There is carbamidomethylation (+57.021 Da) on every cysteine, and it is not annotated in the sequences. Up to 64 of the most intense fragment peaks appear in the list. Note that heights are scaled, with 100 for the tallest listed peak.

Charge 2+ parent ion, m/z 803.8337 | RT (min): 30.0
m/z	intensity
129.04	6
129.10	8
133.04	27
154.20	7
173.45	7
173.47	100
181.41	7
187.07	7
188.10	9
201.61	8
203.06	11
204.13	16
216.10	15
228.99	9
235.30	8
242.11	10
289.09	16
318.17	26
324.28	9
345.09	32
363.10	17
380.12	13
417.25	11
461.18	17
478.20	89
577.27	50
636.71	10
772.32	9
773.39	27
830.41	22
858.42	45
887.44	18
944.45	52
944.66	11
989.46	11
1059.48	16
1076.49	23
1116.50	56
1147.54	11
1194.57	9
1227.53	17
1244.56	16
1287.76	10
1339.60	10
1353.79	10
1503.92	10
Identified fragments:
478.20,y4
1116.50,y12
944.45,y10
577.27,y5
345.09,b3-H2O
773.39,y7
133.04,imm(C(cam))
318.17,y3
830.41,y8
887.44,y9
461.18,y4-NH3
1227.53,y13-NH3
363.10,b3
289.09,CQ internal
1244.56,y13
1059.48,y11
204.13,y2
203.06,b2
129.10,y1-H2O
Rank 1: DSCQGDGGGPVVCNGK - 0.99
Precursor mass error: +1.1 ppm; Share of listed intensity explained: 58%; Cleavages seen: 12 of 15; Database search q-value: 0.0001; Organism: Labeo rohita; Order taken from the database: D1-S2, P10-V11, G15-K16

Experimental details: Biological source: Labeo rohita. Sample details: material: intestine tissue; treatment: vehicle (PBS injection); time: 48 hours post infection. The proteins underwent trypsin digestion. The measurements used Orbitrap Fusion as the mass spectrometer and HCD for fragmentation.